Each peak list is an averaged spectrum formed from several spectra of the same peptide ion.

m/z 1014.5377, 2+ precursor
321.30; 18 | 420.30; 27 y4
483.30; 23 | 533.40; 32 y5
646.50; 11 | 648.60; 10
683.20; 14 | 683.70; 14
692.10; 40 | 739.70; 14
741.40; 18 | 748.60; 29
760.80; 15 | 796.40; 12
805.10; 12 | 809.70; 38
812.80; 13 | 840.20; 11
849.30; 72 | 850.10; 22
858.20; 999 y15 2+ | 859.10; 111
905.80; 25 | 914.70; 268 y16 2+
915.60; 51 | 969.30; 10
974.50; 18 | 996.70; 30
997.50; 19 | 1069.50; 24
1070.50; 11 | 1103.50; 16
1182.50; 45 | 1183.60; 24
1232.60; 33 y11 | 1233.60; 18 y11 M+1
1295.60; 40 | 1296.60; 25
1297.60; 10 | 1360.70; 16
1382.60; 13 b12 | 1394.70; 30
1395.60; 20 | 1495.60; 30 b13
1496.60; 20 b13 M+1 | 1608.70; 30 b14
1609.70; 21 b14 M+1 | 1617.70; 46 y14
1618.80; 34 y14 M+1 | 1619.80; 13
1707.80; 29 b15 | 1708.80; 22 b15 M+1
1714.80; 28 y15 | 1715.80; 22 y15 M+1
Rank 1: AEIPPC[Carbamidomethyl]KEETNLIIVSSK (confidence 99%)
Mods: carbamidomethylation on C6
Share of listed intensity explained: 64%
Bonds covered: 8 of 17
Protein match: Vitellogenin-1 (VTG1, P87498)
Residues: 895-912
Organism: Gallus gallus

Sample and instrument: Species: Gallus gallus. The method of fragmentation was CID. Fragment tolerance: 0.5 m/z.